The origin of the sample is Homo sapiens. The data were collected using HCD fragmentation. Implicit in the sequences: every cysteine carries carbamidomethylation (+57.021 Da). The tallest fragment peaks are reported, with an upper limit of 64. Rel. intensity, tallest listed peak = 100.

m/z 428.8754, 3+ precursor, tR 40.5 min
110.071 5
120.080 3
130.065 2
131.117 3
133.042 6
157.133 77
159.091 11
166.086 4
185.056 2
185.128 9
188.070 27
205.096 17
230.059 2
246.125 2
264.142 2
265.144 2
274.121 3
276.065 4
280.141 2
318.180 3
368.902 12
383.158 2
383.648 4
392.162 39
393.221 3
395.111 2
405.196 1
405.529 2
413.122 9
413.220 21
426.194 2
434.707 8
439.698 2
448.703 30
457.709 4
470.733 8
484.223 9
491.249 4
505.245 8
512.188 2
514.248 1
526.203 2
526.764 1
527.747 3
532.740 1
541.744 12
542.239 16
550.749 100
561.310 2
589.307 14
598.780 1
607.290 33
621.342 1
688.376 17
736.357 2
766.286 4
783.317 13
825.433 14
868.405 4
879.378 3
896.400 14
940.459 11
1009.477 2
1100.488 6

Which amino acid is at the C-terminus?
W, that is, tryptophan.

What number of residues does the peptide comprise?
The peptide is 10 residues long.

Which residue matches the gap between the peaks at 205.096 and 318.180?
The peaks are 113.084 apart, matching leucine or isoleucine (L/I) with residue mass 113.084.

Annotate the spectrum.
205.096 → y_1+ +W
318.180 → y_2+ +I
589.307 → y_4+ +RD
688.376 → y_5+ +V
825.433 → y_6+ +H
413.220 → y_6++
940.459 → y_7+ +D
470.733 → y_7++
1100.488 → y_8+ +C
550.749 → y_8++
607.290 → y_9++ +I
405.196 → y_9+++
185.128 → b_2+ +AI
484.223 → b_8++
541.744 → y_8-H2O++
542.239 → y_8-NH3++
598.780 → y_9-NH3++
157.133 → a_2+
246.125 → internal-IC-CO
274.121 → internal-IC
276.065 → internal-CD
413.122 → internal-CDH
512.188 → internal-CDHV
526.203 → internal-ICDH
110.071 → immonium H
133.042 → immonium C(cam)
159.091 → immonium W
405.529 → y_9+++ isotope

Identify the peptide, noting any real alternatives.
AICDHVRDIW, secure